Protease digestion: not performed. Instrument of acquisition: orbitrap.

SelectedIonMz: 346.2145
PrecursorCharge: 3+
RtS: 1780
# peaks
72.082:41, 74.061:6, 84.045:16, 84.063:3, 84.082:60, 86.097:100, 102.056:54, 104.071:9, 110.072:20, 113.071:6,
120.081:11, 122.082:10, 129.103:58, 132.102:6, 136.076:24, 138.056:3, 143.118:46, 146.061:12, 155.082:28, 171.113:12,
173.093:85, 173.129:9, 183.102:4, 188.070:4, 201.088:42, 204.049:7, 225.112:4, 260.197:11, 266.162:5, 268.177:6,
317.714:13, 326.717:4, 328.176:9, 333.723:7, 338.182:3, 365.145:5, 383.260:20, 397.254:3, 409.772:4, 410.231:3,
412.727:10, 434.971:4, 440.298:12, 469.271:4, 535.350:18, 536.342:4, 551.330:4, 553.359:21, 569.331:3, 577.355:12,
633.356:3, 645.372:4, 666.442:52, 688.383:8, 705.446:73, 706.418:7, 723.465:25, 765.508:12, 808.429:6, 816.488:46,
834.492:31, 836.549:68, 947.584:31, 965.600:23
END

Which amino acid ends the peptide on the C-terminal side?
That is leucine or isoleucine (L/I).

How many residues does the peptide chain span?
It has 9 residues.

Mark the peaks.
72.082 imm V
84.045 imm E-H2O
84.082 imm K-NH3
86.097 imm L/I
102.056 imm E
110.072 imm H
132.102 y1
143.118 int(AV-CO)
171.113 int(AV)
173.093 a2
201.088 b2
260.197 y2
266.162 int(HK)
333.723 y5^2
383.260 y6^2
397.254 y3
440.298 int(AVLR)
535.350 y4-H2O
553.359 y4
666.442 y5
765.508 y6
836.549 y7
947.584 y8-H2O
965.600 y8

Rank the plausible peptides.
AEAVLRHKL (secure)